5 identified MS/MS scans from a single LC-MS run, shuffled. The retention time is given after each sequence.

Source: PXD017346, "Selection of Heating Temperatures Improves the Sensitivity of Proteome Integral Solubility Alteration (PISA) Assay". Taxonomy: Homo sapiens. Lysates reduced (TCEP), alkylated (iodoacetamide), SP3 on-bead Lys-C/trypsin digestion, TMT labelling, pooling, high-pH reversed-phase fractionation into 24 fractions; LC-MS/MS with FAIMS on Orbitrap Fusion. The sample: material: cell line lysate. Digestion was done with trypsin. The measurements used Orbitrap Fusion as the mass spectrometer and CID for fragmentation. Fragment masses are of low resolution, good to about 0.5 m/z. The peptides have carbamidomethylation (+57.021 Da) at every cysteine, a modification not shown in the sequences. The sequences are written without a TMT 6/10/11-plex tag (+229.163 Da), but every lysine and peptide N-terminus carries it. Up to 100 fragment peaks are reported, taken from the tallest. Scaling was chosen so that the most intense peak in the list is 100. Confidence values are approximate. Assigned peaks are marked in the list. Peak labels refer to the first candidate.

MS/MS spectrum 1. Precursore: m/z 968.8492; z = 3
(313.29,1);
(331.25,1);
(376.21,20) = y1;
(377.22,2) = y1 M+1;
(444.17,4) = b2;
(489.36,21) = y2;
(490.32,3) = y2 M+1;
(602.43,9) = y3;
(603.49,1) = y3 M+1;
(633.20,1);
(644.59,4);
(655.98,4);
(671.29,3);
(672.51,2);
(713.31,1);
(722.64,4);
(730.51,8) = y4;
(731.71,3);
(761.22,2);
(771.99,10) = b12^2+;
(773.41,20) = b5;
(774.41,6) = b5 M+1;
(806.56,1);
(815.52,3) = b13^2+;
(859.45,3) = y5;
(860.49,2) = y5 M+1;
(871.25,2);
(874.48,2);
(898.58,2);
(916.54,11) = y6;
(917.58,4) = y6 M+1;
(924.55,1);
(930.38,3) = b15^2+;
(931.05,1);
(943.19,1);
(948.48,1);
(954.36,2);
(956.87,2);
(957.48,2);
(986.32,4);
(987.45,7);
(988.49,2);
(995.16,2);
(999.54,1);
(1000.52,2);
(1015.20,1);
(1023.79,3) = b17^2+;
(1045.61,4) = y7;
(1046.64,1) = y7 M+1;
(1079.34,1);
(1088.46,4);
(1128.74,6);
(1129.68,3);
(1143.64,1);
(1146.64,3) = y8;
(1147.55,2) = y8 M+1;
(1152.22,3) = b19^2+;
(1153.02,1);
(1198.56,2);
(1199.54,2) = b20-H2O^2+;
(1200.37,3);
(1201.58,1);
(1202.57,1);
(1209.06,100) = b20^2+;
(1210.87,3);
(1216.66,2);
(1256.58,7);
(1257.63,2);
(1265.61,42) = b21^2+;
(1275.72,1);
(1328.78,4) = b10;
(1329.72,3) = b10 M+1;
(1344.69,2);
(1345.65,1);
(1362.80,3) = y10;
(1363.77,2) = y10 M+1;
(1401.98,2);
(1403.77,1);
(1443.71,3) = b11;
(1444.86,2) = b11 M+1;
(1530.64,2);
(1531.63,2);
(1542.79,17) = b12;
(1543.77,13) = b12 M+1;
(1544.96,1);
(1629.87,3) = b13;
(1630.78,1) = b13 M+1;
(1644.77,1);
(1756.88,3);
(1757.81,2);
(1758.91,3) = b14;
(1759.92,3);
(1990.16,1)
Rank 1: TLSLEPEESLDVSETEGEQILK (confident)
RT: 45.7 min

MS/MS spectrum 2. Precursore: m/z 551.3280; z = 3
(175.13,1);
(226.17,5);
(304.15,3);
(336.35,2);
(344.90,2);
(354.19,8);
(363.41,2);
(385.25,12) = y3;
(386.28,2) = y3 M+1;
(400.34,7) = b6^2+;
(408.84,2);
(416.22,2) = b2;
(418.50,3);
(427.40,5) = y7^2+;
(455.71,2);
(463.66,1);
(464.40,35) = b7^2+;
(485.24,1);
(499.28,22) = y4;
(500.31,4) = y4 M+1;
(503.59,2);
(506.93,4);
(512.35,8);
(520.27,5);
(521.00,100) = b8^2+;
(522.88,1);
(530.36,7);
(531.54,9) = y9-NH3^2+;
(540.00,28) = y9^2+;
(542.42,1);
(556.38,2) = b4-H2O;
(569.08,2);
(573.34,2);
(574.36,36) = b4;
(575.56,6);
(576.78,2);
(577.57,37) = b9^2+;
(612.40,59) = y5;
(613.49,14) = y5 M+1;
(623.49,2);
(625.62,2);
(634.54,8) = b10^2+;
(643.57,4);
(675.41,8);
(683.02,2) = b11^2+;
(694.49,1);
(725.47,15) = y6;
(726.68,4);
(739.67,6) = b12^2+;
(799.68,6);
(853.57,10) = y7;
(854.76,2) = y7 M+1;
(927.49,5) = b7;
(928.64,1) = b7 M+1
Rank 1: SVSAPQQIINPIR (confident)
RT: 21.4 min

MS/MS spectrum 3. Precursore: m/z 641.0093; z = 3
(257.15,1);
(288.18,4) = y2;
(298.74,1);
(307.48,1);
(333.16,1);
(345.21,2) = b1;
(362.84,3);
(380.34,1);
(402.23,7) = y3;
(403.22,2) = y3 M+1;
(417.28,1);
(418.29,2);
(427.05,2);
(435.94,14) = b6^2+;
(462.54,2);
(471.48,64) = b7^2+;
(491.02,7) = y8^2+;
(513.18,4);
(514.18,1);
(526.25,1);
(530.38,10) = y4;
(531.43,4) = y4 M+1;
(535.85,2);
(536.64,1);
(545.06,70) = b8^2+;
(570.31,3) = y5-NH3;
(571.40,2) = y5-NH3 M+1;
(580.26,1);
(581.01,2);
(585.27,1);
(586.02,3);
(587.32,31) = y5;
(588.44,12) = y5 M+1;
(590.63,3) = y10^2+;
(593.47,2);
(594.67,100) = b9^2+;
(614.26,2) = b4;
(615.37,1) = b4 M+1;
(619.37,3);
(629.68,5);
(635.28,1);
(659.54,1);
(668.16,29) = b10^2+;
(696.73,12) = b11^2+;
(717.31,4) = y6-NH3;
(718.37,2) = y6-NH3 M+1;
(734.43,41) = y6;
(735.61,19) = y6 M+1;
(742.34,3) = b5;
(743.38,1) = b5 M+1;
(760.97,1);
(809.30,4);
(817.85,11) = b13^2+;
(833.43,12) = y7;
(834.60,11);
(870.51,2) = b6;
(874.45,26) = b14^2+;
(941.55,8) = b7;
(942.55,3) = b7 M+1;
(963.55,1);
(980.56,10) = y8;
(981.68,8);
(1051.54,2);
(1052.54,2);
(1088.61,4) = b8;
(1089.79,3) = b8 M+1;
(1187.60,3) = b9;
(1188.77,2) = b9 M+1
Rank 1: DPATQQAFVFGQNLR (confident)
RT: 26.7 min

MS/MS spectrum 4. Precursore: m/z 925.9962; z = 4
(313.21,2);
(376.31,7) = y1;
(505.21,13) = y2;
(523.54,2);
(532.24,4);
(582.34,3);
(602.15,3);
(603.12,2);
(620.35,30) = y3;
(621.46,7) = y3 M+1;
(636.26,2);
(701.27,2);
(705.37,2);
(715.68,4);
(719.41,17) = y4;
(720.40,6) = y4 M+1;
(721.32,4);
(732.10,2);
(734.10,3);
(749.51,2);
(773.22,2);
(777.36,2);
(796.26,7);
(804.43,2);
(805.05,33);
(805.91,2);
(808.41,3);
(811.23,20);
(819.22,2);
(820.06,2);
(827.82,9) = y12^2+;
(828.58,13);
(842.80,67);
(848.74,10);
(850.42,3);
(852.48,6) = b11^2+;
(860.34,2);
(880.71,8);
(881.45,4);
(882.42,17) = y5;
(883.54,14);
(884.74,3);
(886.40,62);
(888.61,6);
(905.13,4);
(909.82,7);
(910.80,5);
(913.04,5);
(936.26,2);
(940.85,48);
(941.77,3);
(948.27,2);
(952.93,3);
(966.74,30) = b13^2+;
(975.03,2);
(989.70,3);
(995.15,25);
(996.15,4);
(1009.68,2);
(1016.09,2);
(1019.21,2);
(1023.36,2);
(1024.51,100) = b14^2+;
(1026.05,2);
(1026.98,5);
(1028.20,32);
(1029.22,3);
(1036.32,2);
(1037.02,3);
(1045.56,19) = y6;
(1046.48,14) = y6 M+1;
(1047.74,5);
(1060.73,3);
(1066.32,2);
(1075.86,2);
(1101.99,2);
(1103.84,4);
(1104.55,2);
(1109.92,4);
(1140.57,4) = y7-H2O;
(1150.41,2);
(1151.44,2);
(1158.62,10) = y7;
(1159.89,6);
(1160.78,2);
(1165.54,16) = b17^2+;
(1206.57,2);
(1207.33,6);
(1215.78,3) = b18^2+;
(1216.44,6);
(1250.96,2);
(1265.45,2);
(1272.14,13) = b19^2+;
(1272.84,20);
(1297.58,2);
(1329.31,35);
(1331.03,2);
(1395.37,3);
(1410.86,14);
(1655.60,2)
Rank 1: KM[+15.9949]DLTVNGEQLDLDPGQTLIYYVDEK (confident)
RT: 54.5 min

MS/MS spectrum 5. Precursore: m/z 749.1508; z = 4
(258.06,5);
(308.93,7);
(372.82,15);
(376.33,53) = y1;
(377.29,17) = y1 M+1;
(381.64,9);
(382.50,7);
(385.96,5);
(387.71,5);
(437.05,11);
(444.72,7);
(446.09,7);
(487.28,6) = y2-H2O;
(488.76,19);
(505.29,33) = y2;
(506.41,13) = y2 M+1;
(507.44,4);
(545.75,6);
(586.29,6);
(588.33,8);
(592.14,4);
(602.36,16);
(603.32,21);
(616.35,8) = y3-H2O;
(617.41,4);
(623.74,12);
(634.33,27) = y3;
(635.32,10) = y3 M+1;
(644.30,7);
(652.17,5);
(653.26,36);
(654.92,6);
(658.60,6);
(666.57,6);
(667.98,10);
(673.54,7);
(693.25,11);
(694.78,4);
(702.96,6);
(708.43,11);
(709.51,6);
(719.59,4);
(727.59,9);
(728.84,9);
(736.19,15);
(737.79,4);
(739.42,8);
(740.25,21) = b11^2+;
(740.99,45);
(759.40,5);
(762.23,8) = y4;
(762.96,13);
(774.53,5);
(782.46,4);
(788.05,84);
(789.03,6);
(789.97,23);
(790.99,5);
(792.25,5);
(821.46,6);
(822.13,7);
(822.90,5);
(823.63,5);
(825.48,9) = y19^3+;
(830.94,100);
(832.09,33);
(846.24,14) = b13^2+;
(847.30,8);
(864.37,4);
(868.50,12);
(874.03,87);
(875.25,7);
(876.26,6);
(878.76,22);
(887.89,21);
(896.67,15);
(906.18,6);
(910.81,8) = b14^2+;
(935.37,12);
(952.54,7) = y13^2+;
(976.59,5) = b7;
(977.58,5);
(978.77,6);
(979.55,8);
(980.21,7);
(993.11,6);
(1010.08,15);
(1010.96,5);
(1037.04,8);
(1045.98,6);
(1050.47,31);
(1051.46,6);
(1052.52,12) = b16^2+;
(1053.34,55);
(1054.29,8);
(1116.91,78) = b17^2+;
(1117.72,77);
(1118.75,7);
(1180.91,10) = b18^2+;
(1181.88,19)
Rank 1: QYALSLANLQM[+15.9949]VLEHFQQEEK (confident)
RT: 69.9 min